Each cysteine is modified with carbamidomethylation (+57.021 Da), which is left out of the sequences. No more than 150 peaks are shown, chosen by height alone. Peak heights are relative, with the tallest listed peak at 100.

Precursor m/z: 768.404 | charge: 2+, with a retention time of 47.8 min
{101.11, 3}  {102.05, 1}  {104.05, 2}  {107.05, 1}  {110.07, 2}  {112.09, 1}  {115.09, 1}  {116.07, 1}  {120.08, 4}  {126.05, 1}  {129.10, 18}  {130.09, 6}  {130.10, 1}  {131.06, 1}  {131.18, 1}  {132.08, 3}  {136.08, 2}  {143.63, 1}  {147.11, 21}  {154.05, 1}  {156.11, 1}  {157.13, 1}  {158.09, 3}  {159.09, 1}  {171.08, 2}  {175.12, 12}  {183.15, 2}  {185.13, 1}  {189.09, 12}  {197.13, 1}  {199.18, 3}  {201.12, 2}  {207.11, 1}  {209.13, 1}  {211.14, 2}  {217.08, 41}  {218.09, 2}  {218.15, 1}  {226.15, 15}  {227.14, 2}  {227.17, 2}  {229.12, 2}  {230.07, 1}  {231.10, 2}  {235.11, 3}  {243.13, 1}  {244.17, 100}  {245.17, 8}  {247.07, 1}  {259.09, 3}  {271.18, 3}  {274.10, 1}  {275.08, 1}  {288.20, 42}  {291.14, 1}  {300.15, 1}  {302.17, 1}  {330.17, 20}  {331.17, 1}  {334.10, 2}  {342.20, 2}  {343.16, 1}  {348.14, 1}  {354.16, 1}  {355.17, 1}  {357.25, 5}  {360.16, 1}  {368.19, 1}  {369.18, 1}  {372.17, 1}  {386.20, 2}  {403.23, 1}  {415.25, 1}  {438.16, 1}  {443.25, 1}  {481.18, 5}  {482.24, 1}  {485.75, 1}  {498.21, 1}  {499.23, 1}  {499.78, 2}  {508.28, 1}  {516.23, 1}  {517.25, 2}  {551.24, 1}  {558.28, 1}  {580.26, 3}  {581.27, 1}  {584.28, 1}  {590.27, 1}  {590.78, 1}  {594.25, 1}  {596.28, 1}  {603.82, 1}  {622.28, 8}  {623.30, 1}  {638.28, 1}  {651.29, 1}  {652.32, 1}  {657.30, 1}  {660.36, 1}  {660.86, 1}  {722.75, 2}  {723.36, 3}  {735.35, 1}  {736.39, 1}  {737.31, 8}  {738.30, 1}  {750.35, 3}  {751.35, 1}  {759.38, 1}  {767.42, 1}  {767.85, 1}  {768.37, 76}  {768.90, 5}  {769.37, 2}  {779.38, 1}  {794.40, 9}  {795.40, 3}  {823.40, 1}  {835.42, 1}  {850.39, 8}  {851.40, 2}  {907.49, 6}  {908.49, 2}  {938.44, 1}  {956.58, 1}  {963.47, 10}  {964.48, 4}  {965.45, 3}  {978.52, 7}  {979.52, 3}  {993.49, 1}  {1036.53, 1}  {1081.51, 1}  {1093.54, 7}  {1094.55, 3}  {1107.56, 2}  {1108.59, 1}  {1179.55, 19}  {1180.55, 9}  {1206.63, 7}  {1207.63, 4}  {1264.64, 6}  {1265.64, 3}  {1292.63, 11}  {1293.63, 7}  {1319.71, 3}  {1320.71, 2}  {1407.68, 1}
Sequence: SELIDAIAASADIPK, carrying a sodium ion in place of a proton (+21.982 Da) at an undetermined site
Posterior probability: 90%
Identified fragments: 101.11 [imm K], 102.05 [imm E], 129.10 [y1-H2O], 130.09 [y1-NH3], 130.10 [y1-H2O M+1], 147.11 [y1], 157.13 [internal AI-CO], 183.15 [internal IP-CO], 185.13 [internal AI], 189.09 [a2], 199.18 [internal LI-CO], 201.12 [internal ID-CO], 211.14 [internal IP], 217.08 [b2], 218.09 [b2 M+1], 226.15 [y2-H2O], 227.14 [y2-NH3], 227.17 [internal LI], 229.12 [internal ID], 243.13 [internal EL], 244.17 [y2], 245.17 [y2 M+1], 300.15 [internal IDA], 302.17 [a3], 330.17 [b3], 331.17 [b3 M+1], 342.20 [internal LID], 357.25 [y3], 443.25 [b4], 558.28 [b5], 603.82 [y12++], 652.32 [y6], 660.36 [y13++], 660.86 [y13++ M+1], 723.36 [y7], 794.40 [y8], 795.40 [y8 M+1], 907.49 [y9], 908.49 [y9 M+1], 978.52 [y10], 979.52 [y10 M+1], 1093.54 [y11], 1094.55 [y11 M+1], 1179.55 [b12], 1180.55 [b12 M+1], 1206.63 [y12], 1207.63 [y12 M+1], 1264.64 [a13], 1265.64 [a13 M+1], 1292.63 [b13], 1293.63 [b13 M+1], 1319.71 [y13], 1320.71 [y13 M+1]

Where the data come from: Protease used: trypsin. For these measurements the instrument was LTQ Orbitrap Velos and fragmentation was done by HCD.